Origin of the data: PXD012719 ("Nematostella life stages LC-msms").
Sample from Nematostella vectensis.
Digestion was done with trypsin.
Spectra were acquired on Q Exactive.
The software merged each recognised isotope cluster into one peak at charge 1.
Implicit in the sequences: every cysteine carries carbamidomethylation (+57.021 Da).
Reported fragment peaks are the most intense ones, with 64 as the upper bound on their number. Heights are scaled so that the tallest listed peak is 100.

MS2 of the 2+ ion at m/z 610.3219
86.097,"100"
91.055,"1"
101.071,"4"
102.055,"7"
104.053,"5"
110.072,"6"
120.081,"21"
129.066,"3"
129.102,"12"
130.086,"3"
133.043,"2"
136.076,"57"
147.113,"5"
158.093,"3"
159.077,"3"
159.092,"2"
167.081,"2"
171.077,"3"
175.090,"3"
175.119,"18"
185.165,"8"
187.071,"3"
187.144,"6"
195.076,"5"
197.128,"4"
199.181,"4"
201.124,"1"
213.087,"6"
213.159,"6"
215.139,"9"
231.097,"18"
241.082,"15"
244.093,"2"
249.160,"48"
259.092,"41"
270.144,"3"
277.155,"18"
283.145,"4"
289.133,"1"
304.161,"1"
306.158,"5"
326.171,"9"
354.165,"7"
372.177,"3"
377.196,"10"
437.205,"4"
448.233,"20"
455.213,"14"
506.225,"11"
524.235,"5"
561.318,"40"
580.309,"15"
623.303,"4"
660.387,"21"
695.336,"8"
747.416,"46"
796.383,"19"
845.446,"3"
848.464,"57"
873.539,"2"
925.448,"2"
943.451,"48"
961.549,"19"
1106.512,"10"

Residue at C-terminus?
Arginine, symbol R.

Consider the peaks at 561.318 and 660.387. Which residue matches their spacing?
Subtraction gives 99.069, which matches the residue mass of valine (V) (99.068).

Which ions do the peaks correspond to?
y1 +R (175.12), y2 +M (306.16), y3 +A (377.20), y4 +A (448.23), y5 +L (561.32), y6 +V (660.39), y7 +S (747.42), y8 +T (848.46), y9 +I (961.55), b2 +EE (259.09), b3 +I (372.18), y1-NH3 (158.09), y2-NH3 (289.13), b2-H2O (241.08), b3-H2O (354.17), b4-H2O (455.21), a1 (102.06), a2 (231.10), internal VL-CO (185.17), internal IT-CO (187.14), internal IT-H2O (197.13), internal VL (213.16), internal IT (215.14), imm. L/I (86.10), imm. M (104.05)

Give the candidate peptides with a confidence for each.
EEITSVLAAMR - 99%

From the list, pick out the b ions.
b2 and b3.